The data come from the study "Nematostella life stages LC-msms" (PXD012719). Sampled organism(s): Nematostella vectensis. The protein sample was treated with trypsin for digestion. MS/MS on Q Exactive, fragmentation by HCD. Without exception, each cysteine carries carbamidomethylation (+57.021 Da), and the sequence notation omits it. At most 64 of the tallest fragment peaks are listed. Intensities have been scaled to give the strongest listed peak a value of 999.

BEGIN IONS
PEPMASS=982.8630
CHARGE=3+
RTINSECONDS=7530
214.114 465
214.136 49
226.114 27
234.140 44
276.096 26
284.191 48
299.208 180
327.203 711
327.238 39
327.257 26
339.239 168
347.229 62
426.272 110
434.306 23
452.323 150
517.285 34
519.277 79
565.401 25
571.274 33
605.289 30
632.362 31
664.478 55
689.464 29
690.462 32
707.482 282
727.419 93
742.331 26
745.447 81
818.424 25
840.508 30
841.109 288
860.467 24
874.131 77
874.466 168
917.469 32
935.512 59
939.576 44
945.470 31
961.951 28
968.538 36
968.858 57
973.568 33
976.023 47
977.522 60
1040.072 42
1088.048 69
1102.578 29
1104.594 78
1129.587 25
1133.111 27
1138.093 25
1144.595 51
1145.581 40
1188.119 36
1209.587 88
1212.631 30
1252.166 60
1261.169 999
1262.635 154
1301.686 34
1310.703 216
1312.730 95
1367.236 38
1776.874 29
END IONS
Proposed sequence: (carb)-VAIVPTDEKGNPVRDPIELDLIGDISK
Est. probability: 85%
Runners-up: none close
Modified residues: carbamylation on the N-terminus; Molecular formula: C129H216N34O44; Intensity explained: 54%; Protein match: Rho GDP-dissociation inhibitor 3 (NEMVEDRAFT_v1g170702, A7SHH6); Residues: 70-96; Protein's organism: Nematostella vectensis; Measured neutral mass: 2945.567 Da; Stretches of unproven order: T6-D7, G10-D15, P16-I17, G23-D24, I25-K27
Peak identities: 299.208: a3, 327.203: b3, 347.229: y3, 426.272: b4, 519.277: y5, 571.274: int. PTDEK, 632.362: y6, 745.447: y7, 860.467: y8, 874.131: y24+++, 874.466: y24+++ iso1, 935.512: y26+++, 973.568: y9, 976.023: y18++, 1040.072: y19++, 1102.578: y10, 1104.594: y20++, 1212.631: y22++, 1252.166: y23-H2O++, 1261.169: y23++, 1301.686: y24-H2O++, 1310.703: y24++, 1312.730: y12, 1367.236: y25++